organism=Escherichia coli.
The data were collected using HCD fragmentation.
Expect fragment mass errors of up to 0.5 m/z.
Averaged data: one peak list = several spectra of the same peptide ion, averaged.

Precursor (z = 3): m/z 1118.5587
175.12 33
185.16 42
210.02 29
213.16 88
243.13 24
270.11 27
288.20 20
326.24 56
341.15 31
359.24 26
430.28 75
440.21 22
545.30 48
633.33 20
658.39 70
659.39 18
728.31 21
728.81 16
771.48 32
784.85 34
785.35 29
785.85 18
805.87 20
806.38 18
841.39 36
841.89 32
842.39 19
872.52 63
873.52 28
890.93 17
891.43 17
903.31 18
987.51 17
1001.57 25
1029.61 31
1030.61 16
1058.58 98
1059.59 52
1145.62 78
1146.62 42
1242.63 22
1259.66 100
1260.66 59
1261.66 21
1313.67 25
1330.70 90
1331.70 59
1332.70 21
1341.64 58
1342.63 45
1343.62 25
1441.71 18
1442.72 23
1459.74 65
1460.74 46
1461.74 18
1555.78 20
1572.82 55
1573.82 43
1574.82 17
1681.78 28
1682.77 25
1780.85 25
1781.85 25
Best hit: GLNVM[Oxidation]QNLLTAHPDVQAVFAQN[Deamidated]DEMALGALR (20%) / GLNVM[Oxidation]QN[Deamidated]LLTAHPDVQAVFAQNDEMALGALR (15%) / GLN[Deamidated]VM[Oxidation]QNLLTAHPDVQAVFAQNDEMALGALR (5%) / another sequence or form (60%)
The doubt is over which residue is modified.
Peak annotations for the leading candidate:
  175.12 y_1
  270.11 y_2-H2O
  288.20 y_2
  341.15 y_3-H2O
  359.24 y_3